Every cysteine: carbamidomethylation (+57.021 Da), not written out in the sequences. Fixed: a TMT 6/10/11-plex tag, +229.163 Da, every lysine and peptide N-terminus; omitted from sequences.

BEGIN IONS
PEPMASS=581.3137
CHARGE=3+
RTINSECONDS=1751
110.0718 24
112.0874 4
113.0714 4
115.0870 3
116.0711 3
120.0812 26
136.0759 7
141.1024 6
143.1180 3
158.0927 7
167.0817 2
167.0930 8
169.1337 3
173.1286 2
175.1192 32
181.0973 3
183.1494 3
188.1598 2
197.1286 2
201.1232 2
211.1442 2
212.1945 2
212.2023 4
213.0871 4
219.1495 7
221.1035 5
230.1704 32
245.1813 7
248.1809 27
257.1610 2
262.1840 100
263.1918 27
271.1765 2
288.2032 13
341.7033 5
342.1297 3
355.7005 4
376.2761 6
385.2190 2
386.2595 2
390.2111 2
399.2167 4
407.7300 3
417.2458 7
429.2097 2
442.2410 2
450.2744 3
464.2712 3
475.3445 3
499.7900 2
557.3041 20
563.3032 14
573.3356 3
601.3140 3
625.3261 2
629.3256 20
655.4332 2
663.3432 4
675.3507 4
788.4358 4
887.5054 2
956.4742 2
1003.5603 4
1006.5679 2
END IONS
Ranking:
- FRGHSLADPDELR (prob. 99%)
Modifications: only the fixed ones
Chemical formula: C73[13C]4H121N22[15N]O23
Matched intensity: 41%
Backbone bonds with an ion: 7 of 12
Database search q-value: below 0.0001
Species: Synechococcus elongatus
Measured neutral mass: 1740.919 Da
Residues whose order the peaks leave open: F1-S5, P9-D10
Explained peaks: {"y1": 175.1192, "y2": 288.2032, "y3": 417.2458, "y5": 629.3256, "b5^2+": 407.7300, "b6^2+": 464.2712, "b7^2+": 499.7900, "b8^2+": 557.3041, "b10^2+": 663.3432, "y1-17": 158.0927, "y2-17": 271.1765, "b3-17": 573.3356, "b4-17^2+": 355.7005, "b5-17^2+": 399.2167, "internal PDE": 342.1297, "imm H": 110.0718, "imm R-17": 112.0874, "imm F": 120.0812, "cleaved tag": 230.1704}

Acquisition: Source species: Synechococcus elongatus PCC 7942 = FACHB-805. Protein pellets digested with trypsin in ammonium bicarbonate/trifluoroethanol after TCEP/iodoacetamide; C18 StageTip cleanup; TMT labelling, pooled, SepPak cleanup; nanoLC C18 125 min gradient; Q Exactive HF-X, top-10 HCD. Proteolysis was carried out with trypsin.